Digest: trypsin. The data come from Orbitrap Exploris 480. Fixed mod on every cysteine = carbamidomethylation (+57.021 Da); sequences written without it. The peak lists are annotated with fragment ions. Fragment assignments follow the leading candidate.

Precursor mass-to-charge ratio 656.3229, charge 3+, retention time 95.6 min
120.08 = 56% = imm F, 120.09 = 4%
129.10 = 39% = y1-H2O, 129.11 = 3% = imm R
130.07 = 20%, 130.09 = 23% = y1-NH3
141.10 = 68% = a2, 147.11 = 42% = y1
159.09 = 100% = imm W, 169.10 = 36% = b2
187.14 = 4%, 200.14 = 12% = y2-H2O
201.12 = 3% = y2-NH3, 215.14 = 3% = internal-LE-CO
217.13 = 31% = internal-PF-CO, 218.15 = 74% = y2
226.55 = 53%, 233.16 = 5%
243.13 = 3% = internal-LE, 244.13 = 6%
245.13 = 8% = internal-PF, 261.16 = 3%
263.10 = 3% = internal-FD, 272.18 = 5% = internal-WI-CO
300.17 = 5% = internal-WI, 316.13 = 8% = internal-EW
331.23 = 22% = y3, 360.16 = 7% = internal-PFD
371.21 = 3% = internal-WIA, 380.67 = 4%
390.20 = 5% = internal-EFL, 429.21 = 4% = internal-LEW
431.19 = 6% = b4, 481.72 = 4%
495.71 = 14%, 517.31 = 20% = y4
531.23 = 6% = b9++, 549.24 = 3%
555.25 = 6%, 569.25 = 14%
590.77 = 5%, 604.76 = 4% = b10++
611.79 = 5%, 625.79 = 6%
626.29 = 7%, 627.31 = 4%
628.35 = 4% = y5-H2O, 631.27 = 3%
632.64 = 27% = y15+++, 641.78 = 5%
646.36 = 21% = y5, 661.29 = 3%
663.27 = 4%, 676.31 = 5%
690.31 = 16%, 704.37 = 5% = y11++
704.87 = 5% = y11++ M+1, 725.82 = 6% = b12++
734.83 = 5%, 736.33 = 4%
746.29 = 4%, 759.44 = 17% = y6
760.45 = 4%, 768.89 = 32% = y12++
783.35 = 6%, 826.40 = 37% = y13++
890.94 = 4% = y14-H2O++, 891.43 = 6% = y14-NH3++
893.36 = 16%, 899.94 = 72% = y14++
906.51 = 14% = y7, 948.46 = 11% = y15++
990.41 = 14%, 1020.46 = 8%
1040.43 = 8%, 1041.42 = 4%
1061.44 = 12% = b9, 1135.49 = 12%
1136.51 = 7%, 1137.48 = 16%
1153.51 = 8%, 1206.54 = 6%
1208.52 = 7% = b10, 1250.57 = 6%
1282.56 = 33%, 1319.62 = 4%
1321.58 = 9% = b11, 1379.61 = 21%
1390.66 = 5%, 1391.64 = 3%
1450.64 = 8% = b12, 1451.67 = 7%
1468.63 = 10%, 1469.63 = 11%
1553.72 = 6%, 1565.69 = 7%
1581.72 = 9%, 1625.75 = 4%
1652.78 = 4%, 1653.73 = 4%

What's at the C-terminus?
Lysine (K).

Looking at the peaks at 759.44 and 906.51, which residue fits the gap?
Here the gap is 147.07, a match for phenylalanine (F) with its residue mass of 147.07.

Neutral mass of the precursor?
1965.947 Da, which is the difference m/z − 1.00728 multiplied by 3.

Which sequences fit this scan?
APFDERDTEFLEWIAK (confident, 99%)